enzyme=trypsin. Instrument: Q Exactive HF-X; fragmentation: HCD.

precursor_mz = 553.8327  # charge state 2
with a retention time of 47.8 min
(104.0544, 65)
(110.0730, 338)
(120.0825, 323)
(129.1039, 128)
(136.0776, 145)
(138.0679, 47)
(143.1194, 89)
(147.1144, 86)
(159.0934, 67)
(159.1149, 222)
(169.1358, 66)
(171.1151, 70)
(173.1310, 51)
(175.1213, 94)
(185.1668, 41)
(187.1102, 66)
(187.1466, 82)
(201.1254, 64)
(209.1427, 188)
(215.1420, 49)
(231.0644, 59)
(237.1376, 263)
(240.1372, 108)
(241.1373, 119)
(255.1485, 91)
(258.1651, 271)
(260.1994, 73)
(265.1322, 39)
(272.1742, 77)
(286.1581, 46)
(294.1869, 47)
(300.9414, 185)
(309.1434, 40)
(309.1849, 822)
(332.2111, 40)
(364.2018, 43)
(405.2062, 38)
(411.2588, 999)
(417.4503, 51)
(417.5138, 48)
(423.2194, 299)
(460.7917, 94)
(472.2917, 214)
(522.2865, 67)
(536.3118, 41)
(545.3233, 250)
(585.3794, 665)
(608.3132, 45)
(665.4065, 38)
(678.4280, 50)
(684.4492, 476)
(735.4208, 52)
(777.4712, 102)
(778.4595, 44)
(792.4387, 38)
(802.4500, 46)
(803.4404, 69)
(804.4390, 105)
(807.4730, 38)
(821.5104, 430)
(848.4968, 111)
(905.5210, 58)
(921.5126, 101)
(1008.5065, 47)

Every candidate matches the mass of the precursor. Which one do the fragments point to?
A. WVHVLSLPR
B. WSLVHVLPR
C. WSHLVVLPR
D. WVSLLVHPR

WVHVLSLPR, candidate A.

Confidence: 99%
What each peak is:
- immonium H, 110.0730
- immonium W, 159.0934
- int(LS-CO), 173.1310
- y1, 175.1213
- int(LS), 201.1254
- int(VH-CO), 209.1427
- int(VH), 237.1376
- y2-NH3, 255.1485
- a2, 258.1651
- y2, 272.1742
- b2, 286.1581
- b5-H2O(2+), 309.1849
- b3-H2O, 405.2062
- y7(2+), 411.2588
- b3, 423.2194
- y8(2+), 460.7917
- y4, 472.2917
- b4, 522.2865
- prec-NH3(2+), 545.3233
- y5, 585.3794
- y6, 684.4492
- y7, 821.5104